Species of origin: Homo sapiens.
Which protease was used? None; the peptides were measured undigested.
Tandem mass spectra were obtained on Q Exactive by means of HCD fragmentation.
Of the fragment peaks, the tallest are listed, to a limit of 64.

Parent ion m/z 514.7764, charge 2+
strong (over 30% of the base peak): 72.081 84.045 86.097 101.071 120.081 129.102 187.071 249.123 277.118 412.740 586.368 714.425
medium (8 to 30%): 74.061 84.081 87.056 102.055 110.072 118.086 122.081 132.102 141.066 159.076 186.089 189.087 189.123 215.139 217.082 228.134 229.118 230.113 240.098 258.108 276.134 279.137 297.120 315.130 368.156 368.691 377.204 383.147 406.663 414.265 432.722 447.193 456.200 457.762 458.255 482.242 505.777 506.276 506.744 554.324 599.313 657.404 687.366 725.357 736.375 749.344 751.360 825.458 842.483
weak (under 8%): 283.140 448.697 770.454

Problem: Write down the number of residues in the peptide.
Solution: Peptide length = 11 residues.

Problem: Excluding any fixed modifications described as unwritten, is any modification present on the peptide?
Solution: No modifications to list.

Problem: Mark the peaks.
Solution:
ion	m/z
y1 +L	132.10
y6	586.37
y7 +A	657.40
y8 +G	714.43
y9 +Q	842.48
b2 +GE	187.07
b3 +Q	315.13
y9-NH3	825.46
b3-H2O	297.12
a2	159.08
precursor-H2O++	505.78
imm. V	72.08
imm. E-H2O	84.05
imm. L/I	86.10
imm. Q	101.07
imm. E	102.06
precursor-H2O++ isotope	506.28

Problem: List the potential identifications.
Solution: GEQGAAGARVL
P(correct): 99%

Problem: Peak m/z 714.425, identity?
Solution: The peak at m/z 714.425 is the ion y8, which here means the last 8 residues (GAAGARVL), charge 1+.

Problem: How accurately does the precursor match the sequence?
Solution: That is an error of -2.7 ppm, since the calculated m/z is 514.7778.

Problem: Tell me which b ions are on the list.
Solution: b2 and b3.

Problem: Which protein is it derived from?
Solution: N-acetylglucosamine-6-phosphate deacetylase (AMDHD2, Q9Y303), residues 3 to 13.